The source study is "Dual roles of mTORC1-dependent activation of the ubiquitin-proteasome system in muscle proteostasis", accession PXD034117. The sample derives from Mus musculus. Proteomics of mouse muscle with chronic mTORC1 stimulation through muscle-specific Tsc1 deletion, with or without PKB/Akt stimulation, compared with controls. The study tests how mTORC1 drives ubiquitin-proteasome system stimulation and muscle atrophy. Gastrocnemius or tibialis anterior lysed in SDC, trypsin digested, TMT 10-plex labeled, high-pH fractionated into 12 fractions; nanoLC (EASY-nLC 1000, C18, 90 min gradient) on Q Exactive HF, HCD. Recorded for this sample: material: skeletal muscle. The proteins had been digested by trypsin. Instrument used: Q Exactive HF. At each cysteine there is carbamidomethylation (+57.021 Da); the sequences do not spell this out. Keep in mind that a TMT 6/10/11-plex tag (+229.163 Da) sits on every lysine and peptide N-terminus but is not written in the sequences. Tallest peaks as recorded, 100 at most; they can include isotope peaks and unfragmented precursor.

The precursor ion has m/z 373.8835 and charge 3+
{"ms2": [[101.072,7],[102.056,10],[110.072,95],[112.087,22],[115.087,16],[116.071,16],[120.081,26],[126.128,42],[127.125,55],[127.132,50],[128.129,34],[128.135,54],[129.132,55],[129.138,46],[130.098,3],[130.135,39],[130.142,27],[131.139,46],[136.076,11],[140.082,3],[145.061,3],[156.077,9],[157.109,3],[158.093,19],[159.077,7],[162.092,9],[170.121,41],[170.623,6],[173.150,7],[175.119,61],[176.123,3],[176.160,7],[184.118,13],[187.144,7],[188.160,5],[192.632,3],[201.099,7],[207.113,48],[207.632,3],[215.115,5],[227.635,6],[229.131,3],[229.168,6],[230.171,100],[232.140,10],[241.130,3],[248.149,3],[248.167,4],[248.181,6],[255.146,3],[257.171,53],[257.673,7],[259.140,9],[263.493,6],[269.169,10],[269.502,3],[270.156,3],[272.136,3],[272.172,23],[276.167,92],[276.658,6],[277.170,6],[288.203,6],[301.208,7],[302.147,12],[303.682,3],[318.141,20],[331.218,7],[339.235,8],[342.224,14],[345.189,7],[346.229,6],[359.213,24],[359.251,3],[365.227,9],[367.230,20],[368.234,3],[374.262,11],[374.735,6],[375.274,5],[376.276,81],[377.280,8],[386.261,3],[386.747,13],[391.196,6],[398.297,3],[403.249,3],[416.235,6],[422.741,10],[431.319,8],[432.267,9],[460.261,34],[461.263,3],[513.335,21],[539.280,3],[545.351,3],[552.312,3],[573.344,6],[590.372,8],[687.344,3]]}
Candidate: ETIRDTR (strong)
Chemical formula: C43[13C]4H83N14[15N]O16
Calculated mass: 1118.6247 Da
Matched intensity: 52%
Bonds covered: 6 of 6
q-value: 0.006
Neutral mass: 1118.629 Da
Order taken from the database: none
Labelled peaks: 175.119 y1; 276.167 y2; 391.196 y3; 359.213 b1; 460.261 b2; 573.344 b3; 365.227 b4 2+; 422.741 b5 2+; 157.109 y1-H2O; 158.093 y1-NH3; 259.140 y2-NH3; 331.218 a1; 432.267 a2; 545.351 a3; 102.056 imm E; 112.087 imm R-NH3; 230.171 tag ion; 126.128 reporter; 127.125 reporter; 127.132 reporter; 128.129 reporter; 128.135 reporter; 129.132 reporter; 129.138 reporter; 130.135 reporter; 130.142 reporter; 131.139 reporter; 176.123 y1 M+1; 277.170 y2 M+1; 461.263 b2 M+1